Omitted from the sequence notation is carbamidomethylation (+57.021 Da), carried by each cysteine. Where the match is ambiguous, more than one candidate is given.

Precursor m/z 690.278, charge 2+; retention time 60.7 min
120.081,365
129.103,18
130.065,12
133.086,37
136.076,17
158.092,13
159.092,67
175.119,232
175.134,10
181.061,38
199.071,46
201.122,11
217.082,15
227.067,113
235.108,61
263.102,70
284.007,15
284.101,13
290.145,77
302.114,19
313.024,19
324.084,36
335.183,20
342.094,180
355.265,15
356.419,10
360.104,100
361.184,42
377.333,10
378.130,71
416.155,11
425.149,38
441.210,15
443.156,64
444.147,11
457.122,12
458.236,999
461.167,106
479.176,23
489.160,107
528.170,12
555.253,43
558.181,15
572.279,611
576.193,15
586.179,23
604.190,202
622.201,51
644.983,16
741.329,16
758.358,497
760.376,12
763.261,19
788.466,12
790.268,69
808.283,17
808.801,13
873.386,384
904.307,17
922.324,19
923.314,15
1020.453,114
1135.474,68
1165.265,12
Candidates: {"EDDFDWNPADR": "99%"}
Mods: none
Molecular formula: C59H78N16O23
Share of listed intensity explained: 86%
Taxon: Homo sapiens
Measured neutral mass: 1378.541 Da
Order not fixed by the main ion series: E1-D2
Explained peaks:
120.081 → F immonium
158.092 → y(1)-NH3
159.092 → W immonium
175.119 → y(1)
217.082 → a(2)
227.067 → b(2)-H2O
235.108 → internal DF-CO
263.102 → internal DF
290.145 → y(2)
302.114 → internal DW
342.094 → b(3)-H2O
360.104 → b(3)
361.184 → y(3)
378.130 → internal DDF
416.155 → internal DWN
441.210 → y(4)-NH3
458.236 → y(4)
489.160 → b(4)-H2O
555.253 → y(5)-NH3
572.279 → y(5)
604.190 → b(5)-H2O
622.201 → b(5)
741.329 → y(6)-NH3
758.358 → y(6)
790.268 → b(6)-H2O
808.283 → b(6)
873.386 → y(7)
904.307 → b(7)-H2O
922.324 → b(7)
1020.453 → y(8)
1135.474 → y(9)

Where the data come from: The sample comes from Homo sapiens. The proteins were cleaved with trypsin. Tandem mass spectra were obtained by HCD.